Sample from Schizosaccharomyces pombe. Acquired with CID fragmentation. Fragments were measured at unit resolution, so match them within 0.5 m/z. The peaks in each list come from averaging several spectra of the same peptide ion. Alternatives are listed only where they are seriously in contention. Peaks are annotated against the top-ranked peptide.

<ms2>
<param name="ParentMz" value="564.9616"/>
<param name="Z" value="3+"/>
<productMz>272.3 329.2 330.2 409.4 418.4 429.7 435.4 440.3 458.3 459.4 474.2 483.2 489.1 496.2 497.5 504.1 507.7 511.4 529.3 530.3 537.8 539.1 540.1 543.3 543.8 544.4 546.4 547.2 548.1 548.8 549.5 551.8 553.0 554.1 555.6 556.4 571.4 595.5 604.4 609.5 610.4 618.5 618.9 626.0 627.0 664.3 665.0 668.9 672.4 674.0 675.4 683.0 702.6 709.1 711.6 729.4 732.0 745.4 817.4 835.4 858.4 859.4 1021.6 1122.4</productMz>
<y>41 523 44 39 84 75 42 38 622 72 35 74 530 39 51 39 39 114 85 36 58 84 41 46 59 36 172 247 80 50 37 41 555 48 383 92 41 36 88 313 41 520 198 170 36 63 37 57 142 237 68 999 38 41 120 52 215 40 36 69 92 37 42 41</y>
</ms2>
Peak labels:
272.3 y2
329.2 y3
418.4 y7++
429.7 b8++
440.3 y4-H2O
458.3 y4
459.4 y4 iso1
511.4 b9++
539.1 y9++
553.0 b10-H2O++
571.4 y5
609.5 b11-H2O++
618.5 b11++
672.4 y6
683.0 b12++
711.6 b13++
729.4 b7
835.4 y7
858.4 b8
859.4 b8 iso1
1021.6 b9
Potential peptides:
1) IPHPNGLEYTLEGPR (almost certain)
PTMs: none
Elemental formula: C76H117N21O23
Monoisotopic mass: 1691.8631 Da
Backbone bonds with an ion: 8 of 14
Protein: NADPH--cytochrome P450 reductase (ccr1, P36587)
Taxon: Schizosaccharomyces pombe
Residues the ladder does not order: I1-G6, P14-R15